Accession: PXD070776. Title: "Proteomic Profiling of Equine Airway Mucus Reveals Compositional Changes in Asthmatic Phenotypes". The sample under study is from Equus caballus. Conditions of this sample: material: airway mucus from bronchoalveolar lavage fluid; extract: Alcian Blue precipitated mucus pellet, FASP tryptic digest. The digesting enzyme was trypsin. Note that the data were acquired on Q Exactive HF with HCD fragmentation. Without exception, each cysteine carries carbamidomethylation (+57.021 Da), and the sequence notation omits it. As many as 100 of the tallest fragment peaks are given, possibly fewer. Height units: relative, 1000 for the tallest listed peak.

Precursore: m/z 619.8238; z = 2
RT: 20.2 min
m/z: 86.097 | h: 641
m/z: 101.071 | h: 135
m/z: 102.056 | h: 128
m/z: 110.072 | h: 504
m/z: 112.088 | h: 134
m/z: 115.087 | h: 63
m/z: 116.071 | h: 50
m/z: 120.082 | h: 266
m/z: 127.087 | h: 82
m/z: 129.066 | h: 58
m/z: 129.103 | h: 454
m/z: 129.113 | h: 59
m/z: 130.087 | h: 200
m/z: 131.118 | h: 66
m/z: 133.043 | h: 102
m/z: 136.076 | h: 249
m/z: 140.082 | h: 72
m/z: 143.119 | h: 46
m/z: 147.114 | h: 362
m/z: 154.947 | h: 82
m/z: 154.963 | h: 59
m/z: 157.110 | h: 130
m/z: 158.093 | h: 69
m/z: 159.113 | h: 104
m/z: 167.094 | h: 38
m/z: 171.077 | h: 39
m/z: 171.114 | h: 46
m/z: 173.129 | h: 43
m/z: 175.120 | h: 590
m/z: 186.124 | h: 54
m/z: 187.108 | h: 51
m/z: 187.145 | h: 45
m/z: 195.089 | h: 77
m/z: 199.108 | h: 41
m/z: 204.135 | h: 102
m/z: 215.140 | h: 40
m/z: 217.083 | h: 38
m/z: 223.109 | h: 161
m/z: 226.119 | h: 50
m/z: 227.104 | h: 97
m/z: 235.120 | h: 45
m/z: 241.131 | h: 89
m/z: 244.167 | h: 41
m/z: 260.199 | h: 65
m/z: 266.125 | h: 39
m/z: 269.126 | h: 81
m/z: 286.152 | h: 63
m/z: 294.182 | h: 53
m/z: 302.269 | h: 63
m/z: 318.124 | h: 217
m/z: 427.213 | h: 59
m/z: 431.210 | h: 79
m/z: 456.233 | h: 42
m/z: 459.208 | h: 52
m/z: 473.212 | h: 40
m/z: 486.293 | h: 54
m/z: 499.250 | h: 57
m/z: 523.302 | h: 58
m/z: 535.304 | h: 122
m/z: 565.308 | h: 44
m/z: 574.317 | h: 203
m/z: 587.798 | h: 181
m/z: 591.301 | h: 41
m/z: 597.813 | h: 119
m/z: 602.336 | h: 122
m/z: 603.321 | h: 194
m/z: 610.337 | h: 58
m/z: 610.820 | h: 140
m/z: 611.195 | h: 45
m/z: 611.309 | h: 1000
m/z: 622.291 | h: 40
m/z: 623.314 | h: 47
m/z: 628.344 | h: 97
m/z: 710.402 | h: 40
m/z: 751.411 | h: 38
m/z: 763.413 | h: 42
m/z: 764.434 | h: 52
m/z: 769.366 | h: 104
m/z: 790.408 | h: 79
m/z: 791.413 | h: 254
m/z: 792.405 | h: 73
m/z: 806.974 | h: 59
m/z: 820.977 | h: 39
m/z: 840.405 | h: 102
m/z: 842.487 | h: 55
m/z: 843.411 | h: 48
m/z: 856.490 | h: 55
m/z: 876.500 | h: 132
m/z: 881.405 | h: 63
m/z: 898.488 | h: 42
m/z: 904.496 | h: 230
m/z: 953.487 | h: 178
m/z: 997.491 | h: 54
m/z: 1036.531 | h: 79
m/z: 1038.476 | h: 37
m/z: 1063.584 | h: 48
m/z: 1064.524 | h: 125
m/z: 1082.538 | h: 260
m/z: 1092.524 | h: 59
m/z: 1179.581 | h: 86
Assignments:
y(1) +R	175.120
y(4) +YLC	611.309
y(6) +GT	769.366
y(7) +A	840.405
y(8) +I	953.487
y(9) +E	1082.538
b(2) +RE	286.152
b(6)	628.344
b(7) +Y	791.413
b(8) +L	904.496
b(9) +C	1064.524
y(1)-H2O	157.110
y(1)-NH3	158.093
y(2)-NH3	318.124
y(3)-NH3	431.210
b(2)-NH3	269.126
b(6)-H2O	610.337
a(1)	129.113
a(7)	763.413
a(8)	876.500
a(9)	1036.531
p-H2O++	610.820
L/I immonium	86.097
E immonium	102.056
R-NH3 immonium	112.088
C(cam) immonium	133.043
Y immonium	136.076
Peptide candidates: {"REIAGTYLCR": "99%"}
Mods: only the fixed ones | Bonds covered: 8 of 9